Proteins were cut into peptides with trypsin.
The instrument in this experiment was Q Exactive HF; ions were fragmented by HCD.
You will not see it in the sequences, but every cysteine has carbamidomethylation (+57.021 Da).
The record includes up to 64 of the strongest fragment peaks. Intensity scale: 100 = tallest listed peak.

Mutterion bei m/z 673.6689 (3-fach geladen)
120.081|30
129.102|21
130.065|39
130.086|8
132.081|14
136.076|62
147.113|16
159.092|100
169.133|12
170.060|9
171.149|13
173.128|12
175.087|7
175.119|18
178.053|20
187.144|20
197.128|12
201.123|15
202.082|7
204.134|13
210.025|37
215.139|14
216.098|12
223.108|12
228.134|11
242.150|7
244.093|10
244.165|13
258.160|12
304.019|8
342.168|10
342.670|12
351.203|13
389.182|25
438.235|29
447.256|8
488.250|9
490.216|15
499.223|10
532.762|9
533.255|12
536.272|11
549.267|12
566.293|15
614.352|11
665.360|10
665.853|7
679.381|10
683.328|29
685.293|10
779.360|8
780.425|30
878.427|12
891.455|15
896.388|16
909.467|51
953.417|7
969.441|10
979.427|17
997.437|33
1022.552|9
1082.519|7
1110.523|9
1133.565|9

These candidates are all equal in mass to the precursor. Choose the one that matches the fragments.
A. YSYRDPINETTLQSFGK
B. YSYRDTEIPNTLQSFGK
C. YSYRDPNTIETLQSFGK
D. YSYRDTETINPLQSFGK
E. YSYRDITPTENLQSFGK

C - YSYRDPNTIETLQSFGK. Matched b and y ions by option: 8 for A, 8 for B, 14 for C, 7 for D and 8 for E.

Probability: 99%
Fragment matches: y1 +K = 147.113, y2 +G = 204.134, y3 +F = 351.203, y4 +S = 438.235, y5 +Q = 566.293, y6 +L = 679.381, y7 +T = 780.425, y8 +E = 909.467, y9 +I = 1022.552, b5 = 685.293, b7 +PN = 896.388, b8 +T = 997.437, b8++ = 499.223, b9 +I = 1110.523, y1-H2O = 129.102, y1-NH3 = 130.086, y5-NH3 = 549.267, y8-H2O = 891.455, b8-H2O = 979.427, b8-H2O++ = 490.216, a2 = 223.108, a8 = 969.441, int(TI-CO) = 187.144, int(TI-H2O) = 197.128, int(TI) = 215.139, int(NT) = 216.098, int(LQ) = 242.150, imm F = 120.081, imm Y = 136.076